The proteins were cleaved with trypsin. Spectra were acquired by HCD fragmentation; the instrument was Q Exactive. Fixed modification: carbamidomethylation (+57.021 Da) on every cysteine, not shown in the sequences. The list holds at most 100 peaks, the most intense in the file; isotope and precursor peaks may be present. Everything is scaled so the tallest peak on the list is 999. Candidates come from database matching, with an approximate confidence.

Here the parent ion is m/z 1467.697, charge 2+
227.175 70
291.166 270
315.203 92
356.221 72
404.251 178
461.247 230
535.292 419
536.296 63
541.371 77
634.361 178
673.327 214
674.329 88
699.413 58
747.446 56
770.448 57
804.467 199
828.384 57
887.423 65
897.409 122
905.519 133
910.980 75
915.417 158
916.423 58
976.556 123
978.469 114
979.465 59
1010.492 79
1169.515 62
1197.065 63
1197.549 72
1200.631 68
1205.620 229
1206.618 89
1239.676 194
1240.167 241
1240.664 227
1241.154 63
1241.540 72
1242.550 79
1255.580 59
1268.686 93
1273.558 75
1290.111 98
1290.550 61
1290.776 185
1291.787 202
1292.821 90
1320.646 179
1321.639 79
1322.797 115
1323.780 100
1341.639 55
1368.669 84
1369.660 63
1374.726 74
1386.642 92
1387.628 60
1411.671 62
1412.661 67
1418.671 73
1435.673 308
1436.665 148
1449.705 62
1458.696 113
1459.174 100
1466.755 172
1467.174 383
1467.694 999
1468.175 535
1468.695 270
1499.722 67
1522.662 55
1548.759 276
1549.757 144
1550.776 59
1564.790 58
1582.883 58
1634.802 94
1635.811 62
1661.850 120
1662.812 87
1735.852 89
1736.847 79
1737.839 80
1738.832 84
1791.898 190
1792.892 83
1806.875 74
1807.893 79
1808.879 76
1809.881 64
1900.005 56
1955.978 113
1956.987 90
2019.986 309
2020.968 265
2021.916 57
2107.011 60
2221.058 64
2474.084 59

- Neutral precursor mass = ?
  M = (m/z − 1.00728) × 2 = 2933.379 Da.

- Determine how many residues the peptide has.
  Length: 29 residues.

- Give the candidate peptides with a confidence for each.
  ILEWGDGGSPNM[Oxidation]ILDDGGDATGLVMLGSK (prob. 99%)

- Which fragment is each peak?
  b2	227.175
y3	291.166
b3	356.221
y4	404.251
y5	535.292
y5 M+1	536.296
y6	634.361
y7	747.446
y8	804.467
b8	828.384
a9	887.423
b9-18	897.409
y9	905.519
b9	915.417
b9 M+1	916.423
y10	976.556
y20^2	1010.492
y25^2	1197.065
y13	1205.620
y13 M+1	1206.618
b12	1273.558
y26^2	1290.111
y14	1320.646
y14 M+1	1321.639
b13	1386.642
y15-17	1418.671
y15	1435.673
y15 M+1	1436.665
p-18^2	1458.696
p-17^2	1459.174
p^2	1467.694
b14	1499.722
y16	1548.759
y16 M+1	1549.757
y17	1661.850
y20-64	1955.978
y20-64 M+1	1956.987
y20	2019.986
y21	2107.011
y23	2221.058

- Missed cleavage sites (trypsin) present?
  No, none.

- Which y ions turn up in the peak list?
  y3, y4, y5, y6, y7, y8, y9, y10, y13, y14, y15, y16, y17, y20, y21, y23, y25 and y26.